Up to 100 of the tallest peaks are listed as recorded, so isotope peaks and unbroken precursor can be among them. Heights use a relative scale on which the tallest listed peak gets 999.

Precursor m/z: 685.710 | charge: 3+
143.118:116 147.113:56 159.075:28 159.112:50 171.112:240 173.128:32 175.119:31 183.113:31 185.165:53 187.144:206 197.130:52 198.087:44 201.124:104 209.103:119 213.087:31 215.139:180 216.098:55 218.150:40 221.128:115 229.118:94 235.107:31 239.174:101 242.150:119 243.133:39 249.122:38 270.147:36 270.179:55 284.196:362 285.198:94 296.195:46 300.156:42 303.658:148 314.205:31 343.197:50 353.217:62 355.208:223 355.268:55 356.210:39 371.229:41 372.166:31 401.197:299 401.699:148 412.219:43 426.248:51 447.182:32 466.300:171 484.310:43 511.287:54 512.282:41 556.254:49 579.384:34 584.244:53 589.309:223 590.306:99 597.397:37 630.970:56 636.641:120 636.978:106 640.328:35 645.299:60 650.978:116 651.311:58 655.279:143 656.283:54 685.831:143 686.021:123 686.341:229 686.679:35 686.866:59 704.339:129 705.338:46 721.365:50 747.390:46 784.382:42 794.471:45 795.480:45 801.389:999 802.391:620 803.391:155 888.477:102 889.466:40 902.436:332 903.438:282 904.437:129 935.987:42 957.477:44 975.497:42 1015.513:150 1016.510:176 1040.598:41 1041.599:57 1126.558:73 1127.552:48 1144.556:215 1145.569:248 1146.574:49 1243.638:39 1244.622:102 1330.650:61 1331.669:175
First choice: IGIVTIQSVELTPDYAHAK, probability 99%
PTMs: none
Calculated mass: 2054.1048 Da
Share of listed intensity explained: 72%
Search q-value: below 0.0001
Interpreted peaks:
143.118	a2
147.113	y1
171.112	b2
187.144	TI-CO internal
197.130	TI-H2O internal
198.087	QS-H2O internal
201.124	y2-NH3
209.103	AH internal
213.087	PD internal
215.139	TI internal
216.098	QS internal
218.150	y2
229.118	VE internal
235.107	YA internal
242.150	IQ internal
243.133	EL internal
270.179	GIV internal
284.196	b3
285.198	b3 isotope
296.195	IVT-H2O internal
314.205	IVT internal
343.197	TIQ internal
355.208	y3
356.210	y3 isotope
371.229	GIVT internal
372.166	YAH internal
401.197	y7++
401.699	y7++ isotope
426.248	y4
466.300	b5-H2O
484.310	b5
579.384	b6-H2O
584.244	PDYAH internal
589.309	y5
597.397	b6
655.279	PDYAHA internal
656.283	PDYAHA internal isotope
704.339	y6
705.338	y6 isotope
794.471	b8-H2O
795.480	b8-H2O isotope
801.389	y7
802.391	y7 isotope
803.391	y7 2nd isotope
902.436	y8
903.438	y8 isotope
904.437	y8 2nd isotope
1015.513	y9
1016.510	y9 isotope
1040.598	b10
1126.558	y10-H2O
1127.552	y10-H2O isotope
1144.556	y10
1145.569	y10 isotope
1146.574	y10 2nd isotope
1243.638	y11
1330.650	y12

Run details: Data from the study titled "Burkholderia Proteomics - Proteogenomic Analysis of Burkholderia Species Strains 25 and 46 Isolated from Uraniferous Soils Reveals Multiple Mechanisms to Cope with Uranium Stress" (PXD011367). The sample was prepared from Burkholderia sp. H5.7(2011). Recorded for this sample: strain: SRS-46; genome: SAMN08567954; material: cells; treatment: untreated (no uranium); dose: 0 µM uranium; time: 1 day; medium: 4 M medium with 0.04% yeast extract. Protease used: trypsin. The mass spectrometer used for acquisition was Q Exactive.